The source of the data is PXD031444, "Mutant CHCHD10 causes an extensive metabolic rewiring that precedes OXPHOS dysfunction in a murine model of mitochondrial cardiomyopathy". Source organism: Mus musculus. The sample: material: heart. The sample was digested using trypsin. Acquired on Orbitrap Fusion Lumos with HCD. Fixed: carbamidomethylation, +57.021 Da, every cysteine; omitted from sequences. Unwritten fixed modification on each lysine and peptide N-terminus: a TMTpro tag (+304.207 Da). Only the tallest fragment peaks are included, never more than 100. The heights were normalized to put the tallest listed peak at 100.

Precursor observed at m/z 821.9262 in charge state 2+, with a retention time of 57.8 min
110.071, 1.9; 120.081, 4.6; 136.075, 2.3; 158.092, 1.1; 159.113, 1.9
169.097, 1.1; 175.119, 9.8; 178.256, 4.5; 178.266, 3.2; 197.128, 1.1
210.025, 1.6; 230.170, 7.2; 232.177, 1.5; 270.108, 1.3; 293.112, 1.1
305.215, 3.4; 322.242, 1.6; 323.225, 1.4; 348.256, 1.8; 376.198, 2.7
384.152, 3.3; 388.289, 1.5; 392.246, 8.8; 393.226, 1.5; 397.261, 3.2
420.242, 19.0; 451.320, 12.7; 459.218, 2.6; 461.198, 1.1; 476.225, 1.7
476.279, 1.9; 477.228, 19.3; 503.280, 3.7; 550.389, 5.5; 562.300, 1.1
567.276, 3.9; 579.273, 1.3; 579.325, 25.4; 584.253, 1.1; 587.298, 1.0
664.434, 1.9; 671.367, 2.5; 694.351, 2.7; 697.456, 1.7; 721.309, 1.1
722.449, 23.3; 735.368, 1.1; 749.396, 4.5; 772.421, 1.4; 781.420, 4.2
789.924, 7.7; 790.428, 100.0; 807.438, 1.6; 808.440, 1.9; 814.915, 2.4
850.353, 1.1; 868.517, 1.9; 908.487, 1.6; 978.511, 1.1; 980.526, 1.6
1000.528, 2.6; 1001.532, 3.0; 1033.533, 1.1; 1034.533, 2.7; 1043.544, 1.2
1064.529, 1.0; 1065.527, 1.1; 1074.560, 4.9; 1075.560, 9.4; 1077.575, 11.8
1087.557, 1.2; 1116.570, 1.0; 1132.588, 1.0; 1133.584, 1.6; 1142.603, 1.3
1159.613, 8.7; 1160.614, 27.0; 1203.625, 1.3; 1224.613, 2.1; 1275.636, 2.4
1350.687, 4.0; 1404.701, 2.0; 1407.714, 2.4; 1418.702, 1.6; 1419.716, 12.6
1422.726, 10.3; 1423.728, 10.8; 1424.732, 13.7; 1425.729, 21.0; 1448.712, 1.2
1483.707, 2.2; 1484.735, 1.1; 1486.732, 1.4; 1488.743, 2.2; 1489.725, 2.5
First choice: DM(ox)PATIDSVFAR (confidence 99%)
Molecular formula: C65[13C]7H116N16[15N]2O23S
Error: +1.3 ppm
Bonds covered: 8 of 11
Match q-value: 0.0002
Source protein: Nebulette (Nebl, Q0II04)
Position in protein: 104-115
Species: Mus musculus
Peak labels:
579.325	y(5)
420.242	b(1)
175.119	y(1)
392.246	a(1)
1159.613	y(11)-CH4SO
789.924	precursor-CH4SO²⁺
120.081	F immonium
567.276	b(2)
503.280	b(2)-CH4SO
305.215	intact tag
1001.532	b(7)-CH4SO+i
376.198	y(3)-NH3
694.351	y(6)
1000.528	b(7)-CH4SO
671.367	b(4)-CH4SO
908.487	y(8)
807.438	y(7)
393.226	y(3)
772.421	b(5)-CH4SO
1087.557	b(8)-CH4SO
562.300	y(5)-NH3
158.092	y(1)-NH3
1065.527	b(7)+i
735.368	b(4)
1064.529	b(7)